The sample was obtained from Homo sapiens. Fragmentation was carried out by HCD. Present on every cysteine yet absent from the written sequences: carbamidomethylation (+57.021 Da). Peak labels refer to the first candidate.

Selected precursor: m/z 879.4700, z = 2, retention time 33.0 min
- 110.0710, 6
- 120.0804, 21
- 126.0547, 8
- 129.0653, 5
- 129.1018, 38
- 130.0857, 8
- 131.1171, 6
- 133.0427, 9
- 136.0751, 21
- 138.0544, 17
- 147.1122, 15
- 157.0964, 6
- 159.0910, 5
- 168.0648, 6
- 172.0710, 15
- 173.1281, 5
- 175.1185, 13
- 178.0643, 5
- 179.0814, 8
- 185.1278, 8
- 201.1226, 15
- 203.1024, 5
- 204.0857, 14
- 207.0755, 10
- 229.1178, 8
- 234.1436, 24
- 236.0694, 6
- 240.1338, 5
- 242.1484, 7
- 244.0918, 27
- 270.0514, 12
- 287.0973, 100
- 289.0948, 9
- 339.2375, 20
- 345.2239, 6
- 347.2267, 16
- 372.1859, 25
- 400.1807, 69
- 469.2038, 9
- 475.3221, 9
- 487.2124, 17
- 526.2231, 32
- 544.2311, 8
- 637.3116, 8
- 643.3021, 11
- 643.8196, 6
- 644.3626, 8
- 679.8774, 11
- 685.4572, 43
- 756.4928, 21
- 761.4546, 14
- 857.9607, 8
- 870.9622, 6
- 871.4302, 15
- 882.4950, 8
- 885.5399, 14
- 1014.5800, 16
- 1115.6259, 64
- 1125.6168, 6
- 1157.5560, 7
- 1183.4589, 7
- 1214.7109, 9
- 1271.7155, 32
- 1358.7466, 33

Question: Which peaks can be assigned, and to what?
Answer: {"y1-H2O": 129.1018, "y1-NH3": 130.0857, "y1": 147.1122, "internal-GV": 157.0964, "b2": 172.0710, "internal-LS-CO": 173.1281, "internal-LS": 201.1226, "internal-DL": 229.1178, "y2": 234.1436, "b3": 287.0973, "internal-PLK": 339.2375, "y3": 347.2267, "a4": 372.1859, "b4": 400.1807, "b5-H2O": 469.2038, "y4": 475.3221, "b5": 487.2124, "b6-H2O": 526.2231, "b6": 544.2311, "b7": 643.3021, "y13(2+)": 679.8774, "y6": 685.4572, "y7": 756.4928, "y8": 885.5399, "y9": 1014.5800, "y10": 1115.6259, "y12": 1271.7155, "y13": 1358.7466}

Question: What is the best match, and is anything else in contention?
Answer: (+43.01)-GADLSGVTEEAPLKLSK - 99%

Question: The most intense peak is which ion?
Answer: Ion b3 is the peak at m/z 287.0973: the first 3 residues (GAD), charge 1+.

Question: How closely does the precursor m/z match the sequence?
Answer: The calculated m/z equals 879.4676; accordingly, the error equals +2.7 ppm.